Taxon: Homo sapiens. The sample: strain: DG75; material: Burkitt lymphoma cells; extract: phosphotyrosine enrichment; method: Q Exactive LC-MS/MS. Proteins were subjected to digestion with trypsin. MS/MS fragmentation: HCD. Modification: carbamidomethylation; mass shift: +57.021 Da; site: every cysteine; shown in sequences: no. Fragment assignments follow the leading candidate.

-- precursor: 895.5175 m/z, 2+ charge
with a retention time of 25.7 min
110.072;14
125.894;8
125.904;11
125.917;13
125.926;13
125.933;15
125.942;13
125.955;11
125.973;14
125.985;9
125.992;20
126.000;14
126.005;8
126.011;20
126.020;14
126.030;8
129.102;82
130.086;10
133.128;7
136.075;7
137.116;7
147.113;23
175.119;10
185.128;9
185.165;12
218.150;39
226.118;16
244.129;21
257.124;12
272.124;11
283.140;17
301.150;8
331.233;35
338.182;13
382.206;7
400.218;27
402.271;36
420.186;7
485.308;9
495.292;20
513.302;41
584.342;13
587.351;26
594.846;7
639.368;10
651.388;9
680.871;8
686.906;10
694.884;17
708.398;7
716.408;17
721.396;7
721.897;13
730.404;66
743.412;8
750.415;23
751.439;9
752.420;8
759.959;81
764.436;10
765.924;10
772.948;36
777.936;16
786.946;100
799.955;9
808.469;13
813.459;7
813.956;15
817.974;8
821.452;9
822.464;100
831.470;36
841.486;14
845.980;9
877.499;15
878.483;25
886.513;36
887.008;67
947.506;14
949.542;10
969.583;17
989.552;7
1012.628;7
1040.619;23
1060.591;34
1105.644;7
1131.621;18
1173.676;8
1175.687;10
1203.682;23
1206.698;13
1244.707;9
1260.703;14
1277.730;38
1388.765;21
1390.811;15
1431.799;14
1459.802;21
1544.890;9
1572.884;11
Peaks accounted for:
m/z 822.464: b16^2+
m/z 786.946: b15^2+
m/z 129.102: a2
m/z 759.959: y14^2+
m/z 887.008: precursor-NH3^2+
m/z 730.404: b14^2+
m/z 513.302: b5
m/z 218.150: y2
m/z 1277.730: y12
m/z 402.271: y4
m/z 886.513: precursor-H2O^2+
m/z 331.233: y3
m/z 400.218: b4
m/z 587.351: y6
m/z 147.113: y1
m/z 750.415: y7
m/z 1040.619: b10
m/z 1203.682: b11
m/z 1459.802: b14
m/z 1388.765: b13
m/z 244.129: a3
m/z 495.292: b5-H2O
m/z 694.884: b13^2+
m/z 969.583: b9
m/z 777.936: b15-H2O^2+
m/z 1390.811: y13
m/z 813.956: b16-NH3^2+
m/z 1260.703: b12
m/z 1431.799: a14
m/z 841.486: b8
m/z 721.897: b14-NH3^2+
m/z 808.469: y15-H2O^2+
m/z 1206.698: y11
m/z 584.342: b6
m/z 257.124: GQA internal
m/z 272.124: b3
m/z 1572.884: b15
m/z 686.906: y13-H2O^2+
m/z 949.542: y9
m/z 130.086: y1-NH3
m/z 1175.687: a11
m/z 639.368: y12^2+
m/z 821.452: y8
m/z 485.308: a5
m/z 1544.890: a15
m/z 185.128: IA internal
m/z 751.439: y14-NH3^2+
m/z 845.980: y16^2+
m/z 301.150: GDK internal
m/z 594.846: y11-H2O^2+
m/z 721.396: b14-H2O^2+
m/z 813.459: b16-H2O^2+
m/z 1012.628: a10
m/z 420.186: AYGQ internal
m/z 136.075: immonium Y
m/z 382.206: b4-H2O
m/z 1105.644: y10
Peptide: VGDKIATRKAYGQALAK (prob. 99%)
Modifications: none; Theoretical neutral mass: 1789.0210 Da; Explained intensity: 69%; Bonds covered: 15 of 16; From protein: Transketolase (TKT, P29401); Position in protein: 311-327; Organism: Homo sapiens; Residues whose order the peaks leave open: G2-D3